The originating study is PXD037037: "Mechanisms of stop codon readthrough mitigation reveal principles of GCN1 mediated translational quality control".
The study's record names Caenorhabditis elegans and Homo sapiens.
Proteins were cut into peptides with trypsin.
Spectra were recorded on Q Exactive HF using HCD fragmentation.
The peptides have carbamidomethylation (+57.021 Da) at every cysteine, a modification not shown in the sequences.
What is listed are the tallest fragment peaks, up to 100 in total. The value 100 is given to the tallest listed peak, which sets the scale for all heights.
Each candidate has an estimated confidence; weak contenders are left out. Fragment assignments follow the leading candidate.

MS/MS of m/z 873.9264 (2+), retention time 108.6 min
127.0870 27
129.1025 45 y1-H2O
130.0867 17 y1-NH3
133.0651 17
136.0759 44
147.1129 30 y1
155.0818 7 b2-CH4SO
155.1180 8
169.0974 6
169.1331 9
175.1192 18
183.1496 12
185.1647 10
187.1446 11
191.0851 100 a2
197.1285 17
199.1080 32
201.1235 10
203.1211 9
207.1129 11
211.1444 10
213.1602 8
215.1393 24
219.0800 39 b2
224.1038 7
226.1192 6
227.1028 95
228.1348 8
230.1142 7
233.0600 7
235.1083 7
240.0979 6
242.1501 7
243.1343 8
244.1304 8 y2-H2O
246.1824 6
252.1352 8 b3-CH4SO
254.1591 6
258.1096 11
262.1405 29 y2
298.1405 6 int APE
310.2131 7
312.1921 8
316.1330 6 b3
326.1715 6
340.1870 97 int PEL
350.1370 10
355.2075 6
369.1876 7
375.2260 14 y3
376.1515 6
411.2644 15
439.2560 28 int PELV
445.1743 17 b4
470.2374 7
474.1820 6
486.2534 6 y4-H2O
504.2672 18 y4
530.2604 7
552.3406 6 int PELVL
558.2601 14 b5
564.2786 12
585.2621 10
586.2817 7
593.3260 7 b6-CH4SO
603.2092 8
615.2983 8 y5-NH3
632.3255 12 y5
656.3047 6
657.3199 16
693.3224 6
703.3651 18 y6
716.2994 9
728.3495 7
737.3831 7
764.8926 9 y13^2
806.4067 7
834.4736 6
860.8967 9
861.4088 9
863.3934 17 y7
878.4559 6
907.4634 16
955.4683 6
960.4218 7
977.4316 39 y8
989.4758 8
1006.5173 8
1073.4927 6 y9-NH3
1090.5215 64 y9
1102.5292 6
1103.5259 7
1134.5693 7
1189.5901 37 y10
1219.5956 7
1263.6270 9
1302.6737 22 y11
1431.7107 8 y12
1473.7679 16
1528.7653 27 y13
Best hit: M(ox)APELVLNCAQEIDK
ID confidence: 0.99
PTMs: oxidation on M1; Monoisotopic mass: 1745.8328 Da; Precursor mass error: +3.1 ppm; Cleavages seen: 13 of 14; Protein: Golgi apparatus protein 1 homolog (F14E5.2, Q19459); Residues: 371-385; Taxon: Caenorhabditis elegans